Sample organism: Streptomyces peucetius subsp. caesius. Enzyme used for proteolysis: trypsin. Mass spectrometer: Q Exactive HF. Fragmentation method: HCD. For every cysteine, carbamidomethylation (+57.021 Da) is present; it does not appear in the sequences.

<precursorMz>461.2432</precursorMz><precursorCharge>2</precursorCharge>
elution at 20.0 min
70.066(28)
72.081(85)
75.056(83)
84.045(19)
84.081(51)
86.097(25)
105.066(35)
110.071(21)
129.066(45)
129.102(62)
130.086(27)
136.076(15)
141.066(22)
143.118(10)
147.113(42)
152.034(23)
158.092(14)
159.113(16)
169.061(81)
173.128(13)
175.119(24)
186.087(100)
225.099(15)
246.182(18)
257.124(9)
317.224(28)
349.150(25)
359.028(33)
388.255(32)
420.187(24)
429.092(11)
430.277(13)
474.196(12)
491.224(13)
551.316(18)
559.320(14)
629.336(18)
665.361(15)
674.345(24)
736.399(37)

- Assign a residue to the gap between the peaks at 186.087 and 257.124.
  Peak-to-peak difference 71.037; matches alanine (A), residue mass 71.037.

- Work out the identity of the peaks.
  147.113: y1+, 246.182: y2+, 388.255: y4+, 551.316: y5+, 665.361: y6+, 736.399: y7+, 186.087: b2+, 257.124: b3+, 129.102: y1-H2O+, 130.086: y1-NH3+, 169.061: b2-NH3+, 158.092: a2+, 349.150: int. ANY, 420.187: int. ANYA, 72.081: Imm-V, 84.045: Imm-Q-NH3, 84.081: Imm-K-NH3, 136.076: Imm-Y

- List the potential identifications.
  GQANYAAVK
ID confidence: confident

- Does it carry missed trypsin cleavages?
  Missed sites: 0.

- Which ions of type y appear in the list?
  y1, y2, y4, y5, y6 and y7.

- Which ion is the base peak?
  The peak at m/z 186.087 is b2+: the first 2 residues (GQ), charge 1+.

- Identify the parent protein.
  3-oxoacyl-ACP reductase FabG (fabG, A0ABY6I1U7), residues 150 to 158.